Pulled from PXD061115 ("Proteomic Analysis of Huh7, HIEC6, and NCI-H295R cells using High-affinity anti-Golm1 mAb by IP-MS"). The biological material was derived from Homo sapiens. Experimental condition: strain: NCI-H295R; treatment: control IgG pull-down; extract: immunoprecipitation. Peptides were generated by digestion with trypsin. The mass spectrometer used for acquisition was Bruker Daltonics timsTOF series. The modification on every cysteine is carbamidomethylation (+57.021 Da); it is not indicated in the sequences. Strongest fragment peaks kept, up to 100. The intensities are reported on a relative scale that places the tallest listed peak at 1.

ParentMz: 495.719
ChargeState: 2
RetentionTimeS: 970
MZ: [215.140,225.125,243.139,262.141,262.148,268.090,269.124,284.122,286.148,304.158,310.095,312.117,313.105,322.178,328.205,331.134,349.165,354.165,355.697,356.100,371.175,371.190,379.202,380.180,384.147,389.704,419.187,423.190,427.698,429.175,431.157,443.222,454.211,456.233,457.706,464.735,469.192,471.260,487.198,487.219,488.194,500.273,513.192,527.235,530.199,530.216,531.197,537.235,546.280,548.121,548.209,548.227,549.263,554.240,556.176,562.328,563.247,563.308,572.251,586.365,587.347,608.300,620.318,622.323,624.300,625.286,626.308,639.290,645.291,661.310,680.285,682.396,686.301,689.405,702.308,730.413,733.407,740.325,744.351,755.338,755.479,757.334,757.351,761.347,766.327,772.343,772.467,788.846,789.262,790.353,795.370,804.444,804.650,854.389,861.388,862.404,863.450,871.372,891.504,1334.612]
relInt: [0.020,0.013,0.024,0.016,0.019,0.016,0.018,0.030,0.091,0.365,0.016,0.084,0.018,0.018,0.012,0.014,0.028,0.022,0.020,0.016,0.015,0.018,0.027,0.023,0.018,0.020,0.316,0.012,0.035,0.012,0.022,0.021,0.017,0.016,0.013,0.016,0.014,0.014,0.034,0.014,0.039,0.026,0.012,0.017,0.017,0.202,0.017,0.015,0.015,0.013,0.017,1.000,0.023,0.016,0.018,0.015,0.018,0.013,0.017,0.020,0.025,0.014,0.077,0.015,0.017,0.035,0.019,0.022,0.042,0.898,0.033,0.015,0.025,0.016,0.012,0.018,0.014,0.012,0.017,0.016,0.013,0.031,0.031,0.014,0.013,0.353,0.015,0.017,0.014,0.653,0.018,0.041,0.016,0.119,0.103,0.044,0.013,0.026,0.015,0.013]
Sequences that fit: {"EAELEDER": "secure, 99%"}
PTMs: none
Molecular formula: C39H63N11O19
Explained intensity: 70%
Bond coverage: 6 of 7
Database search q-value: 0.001
Measured neutral mass: 989.423 Da
Peptide ends: one end was not made by the enzyme
Peaks accounted for:
y2-H2O 286.148
y2 304.158
b3-H2O 312.117
y3 419.187
int. ELED 487.198
y4-H2O 530.216
y4-NH3 531.197
y4 548.227
b5-H2O 554.240
b5 572.251
y5 661.310
y6-H2O 772.343
y6 790.353
y7 861.388